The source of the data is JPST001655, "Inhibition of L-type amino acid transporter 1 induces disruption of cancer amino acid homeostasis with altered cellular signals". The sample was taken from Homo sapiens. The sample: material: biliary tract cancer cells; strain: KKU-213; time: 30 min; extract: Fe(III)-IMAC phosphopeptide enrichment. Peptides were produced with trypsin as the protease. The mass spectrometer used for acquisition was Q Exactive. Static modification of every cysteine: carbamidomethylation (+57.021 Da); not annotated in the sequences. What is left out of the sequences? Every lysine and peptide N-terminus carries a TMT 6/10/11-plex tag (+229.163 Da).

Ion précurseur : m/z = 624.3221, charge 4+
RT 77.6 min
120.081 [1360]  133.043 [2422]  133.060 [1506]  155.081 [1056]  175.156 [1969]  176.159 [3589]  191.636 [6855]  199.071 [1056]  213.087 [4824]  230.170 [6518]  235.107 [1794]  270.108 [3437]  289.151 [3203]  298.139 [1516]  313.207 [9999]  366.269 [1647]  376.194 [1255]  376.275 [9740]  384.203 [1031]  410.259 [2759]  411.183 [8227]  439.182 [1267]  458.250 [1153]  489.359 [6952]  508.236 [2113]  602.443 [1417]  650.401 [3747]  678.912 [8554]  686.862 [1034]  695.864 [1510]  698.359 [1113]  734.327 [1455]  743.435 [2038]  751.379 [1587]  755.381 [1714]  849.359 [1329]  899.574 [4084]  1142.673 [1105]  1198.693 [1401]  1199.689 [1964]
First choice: T[Phospho]PPEDCEGPFRPAEILK
Certainty: fairly confident
Molecular formula: C102[13C]8H175N24[15N]2O35PS
Calculated monoisotopic mass: 2493.2381 Da
Precursor mass error: +8.5 ppm
Explained intensity: 58%
Bond coverage: 11 of 16
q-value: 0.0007
From protein: Nuclear pore complex protein Nup153 (NUP153, P49790)
Protein's organism: Homo sapiens
Measured neutral mass: 2493.259 Da
Stretches of unproven order: P3-E4, P9-R11, P12-E14
Peaks accounted for: 376.28 (y1), 489.36 (y2), 602.44 (y3), 899.57 (y6), 650.40 (y9^2), 678.91 (y10^2), 743.44 (y11^2), 411.18 (b1), 508.24 (b2), 734.33 (b4), 849.36 (b5), 410.26 (b2-H3PO4), 751.38 (b5-H3PO4), 155.08 (int(GP)), 298.14 (int(PAE)), 439.18 (int(PPED)), 458.25 (int(GPFR)), 698.36 (int(PFRPAE)), 120.08 (Imm-F), 133.04 (Imm-C(cam)), 230.17 (whole tag)